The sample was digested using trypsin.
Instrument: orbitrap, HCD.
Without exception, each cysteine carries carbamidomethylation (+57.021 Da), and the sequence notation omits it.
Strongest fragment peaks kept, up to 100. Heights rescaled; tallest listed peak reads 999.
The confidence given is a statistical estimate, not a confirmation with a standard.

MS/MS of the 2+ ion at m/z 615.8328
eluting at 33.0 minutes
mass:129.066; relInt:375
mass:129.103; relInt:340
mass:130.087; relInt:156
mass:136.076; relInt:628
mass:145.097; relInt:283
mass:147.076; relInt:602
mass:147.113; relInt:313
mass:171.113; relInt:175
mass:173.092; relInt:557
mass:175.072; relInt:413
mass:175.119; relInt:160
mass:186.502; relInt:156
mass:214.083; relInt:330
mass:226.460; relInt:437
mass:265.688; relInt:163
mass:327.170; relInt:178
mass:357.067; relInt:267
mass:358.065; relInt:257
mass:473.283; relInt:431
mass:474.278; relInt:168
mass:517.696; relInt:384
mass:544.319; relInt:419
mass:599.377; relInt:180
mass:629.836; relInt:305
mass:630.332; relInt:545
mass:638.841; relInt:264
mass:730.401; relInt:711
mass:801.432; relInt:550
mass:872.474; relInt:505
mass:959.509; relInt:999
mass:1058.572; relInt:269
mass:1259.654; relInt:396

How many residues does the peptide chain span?
Residues: 13.

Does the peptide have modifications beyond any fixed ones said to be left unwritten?
None to report.

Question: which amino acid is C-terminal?
Arginine [R].

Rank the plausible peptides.
1. TAVSAAWAGAGIR	near certain, 99%

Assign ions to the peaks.
129.066 is int(AG), 145.097 is a2, 171.113 is int(AV), 173.092 is b2, 175.119 is y1, 473.283 is y5, 544.319 is y6, 730.401 is y7, 801.432 is y8, 872.474 is y9, 959.509 is y10, 1058.572 is y11

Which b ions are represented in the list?
b2.

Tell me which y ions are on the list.
y1, y5, y6, y7, y8, y9, y10 and y11.

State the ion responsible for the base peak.
The peak at m/z 959.509 is y10: the last 10 residues (SAAWAGAGIR), charge 1+.